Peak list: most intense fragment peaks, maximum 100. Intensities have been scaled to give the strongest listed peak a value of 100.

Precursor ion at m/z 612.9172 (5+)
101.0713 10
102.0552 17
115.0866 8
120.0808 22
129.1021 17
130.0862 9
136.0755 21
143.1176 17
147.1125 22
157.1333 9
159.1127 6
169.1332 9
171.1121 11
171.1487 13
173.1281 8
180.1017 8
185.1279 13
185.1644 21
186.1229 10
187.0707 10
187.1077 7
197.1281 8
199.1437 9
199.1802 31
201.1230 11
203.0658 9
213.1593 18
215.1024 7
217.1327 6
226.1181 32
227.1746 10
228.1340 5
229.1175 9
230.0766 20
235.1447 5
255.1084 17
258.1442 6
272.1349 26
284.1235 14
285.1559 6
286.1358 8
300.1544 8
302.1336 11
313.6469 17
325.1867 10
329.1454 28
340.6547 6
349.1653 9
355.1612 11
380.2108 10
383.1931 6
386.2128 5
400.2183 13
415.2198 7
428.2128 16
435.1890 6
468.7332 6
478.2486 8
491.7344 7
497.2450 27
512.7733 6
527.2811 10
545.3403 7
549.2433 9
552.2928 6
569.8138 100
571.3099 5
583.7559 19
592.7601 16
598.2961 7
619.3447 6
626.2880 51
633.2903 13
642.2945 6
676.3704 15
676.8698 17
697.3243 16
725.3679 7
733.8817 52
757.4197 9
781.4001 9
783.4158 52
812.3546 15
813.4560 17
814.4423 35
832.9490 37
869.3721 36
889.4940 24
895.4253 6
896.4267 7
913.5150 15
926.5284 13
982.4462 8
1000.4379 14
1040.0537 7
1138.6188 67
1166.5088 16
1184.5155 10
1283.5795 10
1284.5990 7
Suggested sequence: DRPQEADGIDSVIVVDNVPQVGPDRLEK [0.99]
Formula: C130H214N38O47
Calculated mass: 3059.5524 Da
Mass error: -0.9 ppm
Matched intensity: 80%
Cleavages seen: 21 of 27
Protein match: Eukaryotic translation initiation factor 3 subunit B (EIF3B, P55884)
Protein positions: 175-202
Species: Homo sapiens
Precursor neutral mass: 3059.550 Da
Order taken from the database: D1-R2, P3-Q4, P19-Q20, P23-D24, R25-E27
Peak assignments: y10(2+) 569.81 | y10 1138.62 | y13(2+) 733.88 | y14(2+) 783.42 | b5 626.29 | y15(2+) 832.95 | b8 869.37 | y7 814.44 | int(PQ) 226.12 | int(QEA) 329.15 | b4 497.25 | b2 272.13 | y16(2+) 889.49 | y1 147.11 | int(VI-CO) 185.16 | int(DN) 230.08 | b11-H2O(2+) 583.76 | int(VI) 213.16 | b5(2+) 313.65 | b2-NH3 255.11 | E immonium 102.06 | int(GI-CO) 143.12 | y12(2+) iso1 676.87 | y1-H2O 129.10 | b11-H2O 1166.51 | int(VVDN) 428.21 | b11(2+) 592.76 | b6 697.32 | b7 812.35 | y8 913.52 | y12(2+) 676.37 | int(DSV-H2O) 284.12 | b12-H2O(2+) 633.29 | int(VV-CO) 171.15 | int(GI) 171.11 | int(PQE) 355.16 | int(DSV) 302.13 | int(ID-CO) 201.12 | b11 1184.52 | b12 1283.58 | int(VPQ) 325.19 | y10(3+) 380.21 | Q immonium 101.07 | int(AD) 187.07 | int(ID) 229.12 | int(DS) 203.07 | int(VP-CO) 169.13 | y1-NH3 130.09 | int(VV) 199.14 | b10(2+) 549.24 | y6 757.42 | b6(2+) 349.17 | int(VP) 197.13 | b9 982.45 | y4 545.34 | y19(2+) 1040.05 | int(IDSV) 415.22 | b9(2+) 491.73 | y13-NH3(2+) 725.37 | int(SV) 187.11 | a5 598.30 | int(VD) 215.10 | b12(2+) 642.29 | y11(2+) 619.34 | b8(2+) 435.19 | b6-NH3(2+) 340.65 | int(SV-CO) 159.11 | y2-H2O 258.14 | int(QVG) 285.16 | y9-NH3(2+) 512.77 | int(QV) 228.13

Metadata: Biological source: Homo sapiens. The sample: material: cell line; strain: TYKNUCP. Digest: trypsin. Fragmentation type: HCD.